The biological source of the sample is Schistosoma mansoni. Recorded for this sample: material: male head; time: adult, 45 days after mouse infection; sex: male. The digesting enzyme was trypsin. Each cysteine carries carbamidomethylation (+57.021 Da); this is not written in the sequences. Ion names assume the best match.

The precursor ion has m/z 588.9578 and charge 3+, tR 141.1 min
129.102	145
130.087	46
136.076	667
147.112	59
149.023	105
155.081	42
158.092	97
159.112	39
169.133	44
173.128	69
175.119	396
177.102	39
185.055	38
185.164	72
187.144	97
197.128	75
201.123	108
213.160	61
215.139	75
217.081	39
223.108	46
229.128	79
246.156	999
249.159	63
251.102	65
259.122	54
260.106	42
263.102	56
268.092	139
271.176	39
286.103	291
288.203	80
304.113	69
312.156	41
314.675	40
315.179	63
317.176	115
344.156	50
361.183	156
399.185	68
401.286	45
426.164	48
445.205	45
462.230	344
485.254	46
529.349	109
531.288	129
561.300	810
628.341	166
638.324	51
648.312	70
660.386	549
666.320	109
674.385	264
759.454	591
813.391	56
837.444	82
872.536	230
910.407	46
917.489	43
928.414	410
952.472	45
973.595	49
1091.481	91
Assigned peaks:
136.076	imm Y
158.092	b2++
173.128	VT-CO internal
175.119	y1+
185.164	IV-CO internal
201.123	VT internal
213.160	IV internal
217.081	TD internal
223.108	y4-NH3++
229.128	y2-NH3+
246.156	y2+
251.102	SY internal
263.102	FD internal
315.179	b2+
344.156	y3-NH3+
361.183	y3+
426.164	YFD internal
445.205	y4-NH3+
462.230	y4+
485.254	b4-H2O+
561.300	y5+
638.324	a5+
648.312	b5-H2O+
666.320	b5+
674.385	y6+
813.391	b6+
837.444	y7+
910.407	b7-H2O+
928.414	b7+
952.472	y8+
1091.481	b8+
Interpretation: KWTSYFDYIVTDAR
Reliability: almost certain, 99%
Alternative assignments: none
Precursor mass error: -0.2 ppm
From protein: Putative cytosolic purine 5-nucleotidase (A0A3Q0KP95)
Species: Schistosoma mansoni
Measured neutral mass: 1763.852 Da